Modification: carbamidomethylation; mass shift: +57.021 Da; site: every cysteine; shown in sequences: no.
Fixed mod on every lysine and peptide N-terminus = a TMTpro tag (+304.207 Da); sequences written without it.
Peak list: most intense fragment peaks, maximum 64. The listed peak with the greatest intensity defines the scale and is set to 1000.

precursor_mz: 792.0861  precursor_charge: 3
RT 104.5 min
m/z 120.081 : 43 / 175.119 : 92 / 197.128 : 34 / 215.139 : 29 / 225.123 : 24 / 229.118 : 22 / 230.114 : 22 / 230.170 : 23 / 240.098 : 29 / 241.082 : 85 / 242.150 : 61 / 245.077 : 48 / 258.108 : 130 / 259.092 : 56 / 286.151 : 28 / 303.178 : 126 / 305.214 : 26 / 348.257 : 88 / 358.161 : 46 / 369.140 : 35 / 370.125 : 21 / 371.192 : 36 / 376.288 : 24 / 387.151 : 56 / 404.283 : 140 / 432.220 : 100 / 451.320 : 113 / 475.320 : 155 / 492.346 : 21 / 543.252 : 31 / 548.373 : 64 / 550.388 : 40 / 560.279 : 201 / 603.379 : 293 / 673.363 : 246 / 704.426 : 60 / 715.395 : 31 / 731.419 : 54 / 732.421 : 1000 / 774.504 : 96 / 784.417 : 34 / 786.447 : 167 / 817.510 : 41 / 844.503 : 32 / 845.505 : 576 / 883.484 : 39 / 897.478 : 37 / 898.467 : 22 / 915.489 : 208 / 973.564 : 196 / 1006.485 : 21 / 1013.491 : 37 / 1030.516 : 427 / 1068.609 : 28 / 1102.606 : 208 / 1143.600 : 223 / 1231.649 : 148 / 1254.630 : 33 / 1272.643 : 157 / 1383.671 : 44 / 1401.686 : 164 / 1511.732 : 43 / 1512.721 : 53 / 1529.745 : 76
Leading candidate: VAQEIQEEIDELLQEQR
Certainty: very strong
Not ruled out: none
Modified residues: only the fixed ones; Monoisotopic mass: 2373.2348 Da; Mass error: +0.7 ppm; Share of listed intensity explained: 88%; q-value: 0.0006; Protein match: Amyloid beta precursor like protein 2 (Aplp2, P15943); Protein's organism: Rattus norvegicus; Cleavage: one end was not made by the enzyme
Assignments:
m/z 120.081 : 43 <n/a> / 175.119 : 92 <y1> / 197.128 : 34 <n/a> / 215.139 : 29 <n/a> / 225.123 : 24 <n/a> / 229.118 : 22 <int(ID)> / 230.114 : 22 <int(QE-CO)> / 230.170 : 23 <n/a> / 240.098 : 29 <int(QE-H2O)> / 241.082 : 85 <int(EE-H2O)> / 242.150 : 61 <int(IQ)> / 245.077 : 48 <int(DE)> / 258.108 : 130 <int(QE)> / 259.092 : 56 <int(EE)> / 286.151 : 28 <y2-NH3> / 303.178 : 126 <y2> / 305.214 : 26 <intact tag> / 348.257 : 88 <n/a> / 358.161 : 46 <int(EID)> / 369.140 : 35 <int(QEE-H2O)> / 370.125 : 21 <n/a> / 371.192 : 36 <int(QEI)> / 376.288 : 24 <a1> / 387.151 : 56 <int(QEE)> / 404.283 : 140 <b1> / 432.220 : 100 <y3> / 451.320 : 113 <n/a> / 475.320 : 155 <b2> / 492.346 : 21 <n/a> / 543.252 : 31 <y4-NH3> / 548.373 : 64 <n/a> / 550.388 : 40 <n/a> / 560.279 : 201 <y4> / 603.379 : 293 <b3> / 673.363 : 246 <y5> / 704.426 : 60 <a4> / 715.395 : 31 <b4-NH3> / 731.419 : 54 <n/a> / 732.421 : 1000 <b4> / 774.504 : 96 <n/a> / 784.417 : 34 <n/a> / 786.447 : 167 <y6> / 817.510 : 41 <a5> / 844.503 : 32 <n/a> / 845.505 : 576 <b5> / 883.484 : 39 <n/a> / 897.478 : 37 <y7-H2O> / 898.467 : 22 <y7-NH3> / 915.489 : 208 <y7> / 973.564 : 196 <b6> / 1006.485 : 21 <n/a> / 1013.491 : 37 <y8-NH3> / 1030.516 : 427 <y8> / 1068.609 : 28 <n/a> / 1102.606 : 208 <b7> / 1143.600 : 223 <y9> / 1231.649 : 148 <b8> / 1254.630 : 33 <y10-H2O> / 1272.643 : 157 <y10> / 1383.671 : 44 <y11-H2O> / 1401.686 : 164 <y11> / 1511.732 : 43 <y12-H2O> / 1512.721 : 53 <y12-NH3> / 1529.745 : 76 <y12>

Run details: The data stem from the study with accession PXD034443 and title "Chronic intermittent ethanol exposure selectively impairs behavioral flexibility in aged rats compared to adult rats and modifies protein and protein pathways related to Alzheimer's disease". The sample was prepared from Rattus norvegicus. Sample conditions: material: hippocampus; time: aged (70 weeks old at start); tmt mix: ethanol gavage and water gavage rats; fraction: 12. The enzyme used for digestion was trypsin. Spectra from Q Exactive HF.